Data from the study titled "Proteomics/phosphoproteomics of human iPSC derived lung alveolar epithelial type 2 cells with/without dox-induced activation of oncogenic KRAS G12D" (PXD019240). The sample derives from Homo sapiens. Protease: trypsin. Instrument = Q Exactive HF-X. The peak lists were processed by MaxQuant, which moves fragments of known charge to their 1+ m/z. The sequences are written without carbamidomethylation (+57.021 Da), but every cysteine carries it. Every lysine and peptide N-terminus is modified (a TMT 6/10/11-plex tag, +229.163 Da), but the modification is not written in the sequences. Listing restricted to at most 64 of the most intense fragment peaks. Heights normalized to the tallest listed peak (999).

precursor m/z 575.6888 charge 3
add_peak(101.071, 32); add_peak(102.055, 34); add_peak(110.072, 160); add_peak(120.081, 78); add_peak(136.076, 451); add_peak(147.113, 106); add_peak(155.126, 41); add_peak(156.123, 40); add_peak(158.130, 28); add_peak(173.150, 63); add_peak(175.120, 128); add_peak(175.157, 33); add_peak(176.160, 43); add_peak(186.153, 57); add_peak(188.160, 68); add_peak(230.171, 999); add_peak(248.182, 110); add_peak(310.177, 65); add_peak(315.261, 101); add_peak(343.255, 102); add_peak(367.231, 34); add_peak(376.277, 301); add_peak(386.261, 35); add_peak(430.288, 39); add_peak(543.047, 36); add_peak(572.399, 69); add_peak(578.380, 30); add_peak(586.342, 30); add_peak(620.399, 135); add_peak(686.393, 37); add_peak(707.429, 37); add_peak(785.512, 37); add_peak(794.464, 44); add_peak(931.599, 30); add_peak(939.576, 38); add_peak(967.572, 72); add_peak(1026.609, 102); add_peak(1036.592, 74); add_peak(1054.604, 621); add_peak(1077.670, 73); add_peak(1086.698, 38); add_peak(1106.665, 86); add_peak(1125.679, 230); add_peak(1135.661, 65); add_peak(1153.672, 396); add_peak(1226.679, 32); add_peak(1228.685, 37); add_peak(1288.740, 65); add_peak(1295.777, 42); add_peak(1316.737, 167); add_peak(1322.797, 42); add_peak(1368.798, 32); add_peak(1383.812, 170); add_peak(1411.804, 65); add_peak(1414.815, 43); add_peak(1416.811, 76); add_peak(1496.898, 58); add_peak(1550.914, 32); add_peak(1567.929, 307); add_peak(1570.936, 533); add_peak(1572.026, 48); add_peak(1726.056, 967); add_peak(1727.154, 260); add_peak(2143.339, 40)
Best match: ISSGKSSPFK
P(correct): 90%
Not ruled out: n/a
Formula: C70[13C]12H136N15[15N]3O21
Precursor error: +0.3 ppm
Explained intensity: 23%
Bonds covered: 6 of 9
From protein: Caveolae-associated protein 2 (CAVIN2, O95810)
Protein positions: 282-291
Precursor neutral mass: 1724.045 Da
Peak annotations:
230.171	cleaved tag
376.277	y1+
620.399	y3+
343.255	b1+
315.261	a1+
120.081	imm(F)
794.464	y5+
1295.777	y8+
430.288	b2+
707.429	y4+
931.599	b5+